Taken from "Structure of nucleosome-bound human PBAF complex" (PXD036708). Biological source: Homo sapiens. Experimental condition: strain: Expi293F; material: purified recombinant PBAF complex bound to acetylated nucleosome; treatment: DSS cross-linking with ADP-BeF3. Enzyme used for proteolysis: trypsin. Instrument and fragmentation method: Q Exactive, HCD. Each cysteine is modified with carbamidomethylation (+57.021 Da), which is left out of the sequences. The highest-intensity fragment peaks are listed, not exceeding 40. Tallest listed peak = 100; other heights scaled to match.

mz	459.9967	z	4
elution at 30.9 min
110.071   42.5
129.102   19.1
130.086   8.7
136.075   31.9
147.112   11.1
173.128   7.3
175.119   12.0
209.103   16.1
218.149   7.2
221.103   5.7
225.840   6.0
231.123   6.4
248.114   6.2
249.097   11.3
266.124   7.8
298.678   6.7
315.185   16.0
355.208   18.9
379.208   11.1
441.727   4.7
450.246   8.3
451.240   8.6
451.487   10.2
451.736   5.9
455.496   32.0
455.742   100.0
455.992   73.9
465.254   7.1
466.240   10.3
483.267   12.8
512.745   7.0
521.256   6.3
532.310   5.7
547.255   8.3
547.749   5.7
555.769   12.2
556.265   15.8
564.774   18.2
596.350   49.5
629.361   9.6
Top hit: QKHQEYLNSILQHAK (prob. 95%)
Formula: C81H129N25O24; Monoisotopic mass: 1835.9642 Da; Mass error: -3.6 ppm; Explained intensity: 80%; Backbone bonds with an ion: 7 of 14; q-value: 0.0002; Precursor neutral mass: 1835.958 Da
Peaks accounted for:
147.112  y1+ +K
218.149  y2+ +A
355.208  y3+ +H
483.267  y4+ +Q
596.350  y5+ +L
298.678  y5++
521.256  b8++
564.774  b9++ +S
129.102  y1-H2O+
130.086  y1-NH3+
465.254  y4-H2O+
466.240  y4-NH3+
512.745  b8-NH3++
555.769  b9-H2O++
556.265  b9-NH3++
455.496  prec-H2O++++
455.742  prec-NH3++++
209.103  internal-HA
266.124  internal-HQ
379.208  internal-LQH
450.246  internal-LQHA
110.071  imm H
136.075  imm Y
455.992  prec-NH3++++ 13C